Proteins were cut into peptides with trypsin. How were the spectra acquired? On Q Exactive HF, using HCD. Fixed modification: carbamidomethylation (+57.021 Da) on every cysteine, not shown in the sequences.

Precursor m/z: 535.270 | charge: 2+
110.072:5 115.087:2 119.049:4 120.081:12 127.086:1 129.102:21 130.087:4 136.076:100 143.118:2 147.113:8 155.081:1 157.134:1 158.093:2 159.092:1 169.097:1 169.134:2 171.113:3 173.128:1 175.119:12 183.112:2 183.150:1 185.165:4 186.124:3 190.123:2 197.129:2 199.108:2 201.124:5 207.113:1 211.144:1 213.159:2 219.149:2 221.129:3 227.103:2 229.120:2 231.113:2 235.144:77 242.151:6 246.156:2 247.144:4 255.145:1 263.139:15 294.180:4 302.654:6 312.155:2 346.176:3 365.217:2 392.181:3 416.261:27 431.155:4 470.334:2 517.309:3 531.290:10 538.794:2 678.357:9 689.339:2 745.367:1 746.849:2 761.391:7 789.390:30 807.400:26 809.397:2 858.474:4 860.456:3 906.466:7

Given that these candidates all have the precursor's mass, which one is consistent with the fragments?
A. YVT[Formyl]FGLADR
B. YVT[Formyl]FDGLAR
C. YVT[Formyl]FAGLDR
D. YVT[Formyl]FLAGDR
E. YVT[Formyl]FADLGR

Answer: B

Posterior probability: 0.90
Annotation: 120.081 = imm F; 136.076 = imm Y; 143.118 = internal GL-CO; 158.093 = y1-NH3; 171.113 = internal GL; 175.119 = y1; 201.124 = internal VT[Formyl]-CO; 229.120 = internal VT[Formyl]; 235.144 = a2; 242.151 = internal GLA; 246.156 = y2; 263.139 = b2; 392.181 = b3; 416.261 = y4; 531.290 = y5; 678.357 = y6; 789.390 = y7-H2O; 807.400 = y7; 906.466 = y8